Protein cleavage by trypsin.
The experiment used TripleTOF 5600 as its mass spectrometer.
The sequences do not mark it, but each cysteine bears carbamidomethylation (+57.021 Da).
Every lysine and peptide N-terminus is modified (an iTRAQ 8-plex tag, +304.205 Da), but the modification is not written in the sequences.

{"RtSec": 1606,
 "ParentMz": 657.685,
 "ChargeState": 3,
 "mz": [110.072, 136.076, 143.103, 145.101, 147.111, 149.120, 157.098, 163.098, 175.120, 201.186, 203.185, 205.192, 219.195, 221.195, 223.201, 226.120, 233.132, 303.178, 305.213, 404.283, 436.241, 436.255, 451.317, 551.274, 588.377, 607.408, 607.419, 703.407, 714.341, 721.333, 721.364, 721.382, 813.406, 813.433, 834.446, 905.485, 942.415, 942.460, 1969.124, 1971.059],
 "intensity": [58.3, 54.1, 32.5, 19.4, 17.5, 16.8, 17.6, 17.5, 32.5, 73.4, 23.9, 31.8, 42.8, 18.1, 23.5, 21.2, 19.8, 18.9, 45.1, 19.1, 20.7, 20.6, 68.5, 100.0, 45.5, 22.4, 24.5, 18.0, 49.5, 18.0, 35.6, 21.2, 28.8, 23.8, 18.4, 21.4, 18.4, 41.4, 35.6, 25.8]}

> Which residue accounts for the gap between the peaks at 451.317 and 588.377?
The gap is 137.060, which matches histidine (H), residue mass 137.059.

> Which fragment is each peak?
451.32 y1+, 588.38 y2+, 703.41 y3+, 436.26 b1+, 551.27 b2+, 714.34 b3+, 813.41 b4+, 942.46 b5+, 110.07 imm. H, 136.08 imm. Y, 305.21 tag ion

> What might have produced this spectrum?
MDYVEINVDHK
Match confidence: confident

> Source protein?
Vigilin (HDLBP, A0ABI7XHM9), residues 435 to 445.

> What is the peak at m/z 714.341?
The signal at m/z 714.341 is annotated b3+: the first 3 residues (MDY), charge 1+.

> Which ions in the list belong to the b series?
b1, b2, b3, b4 and b5.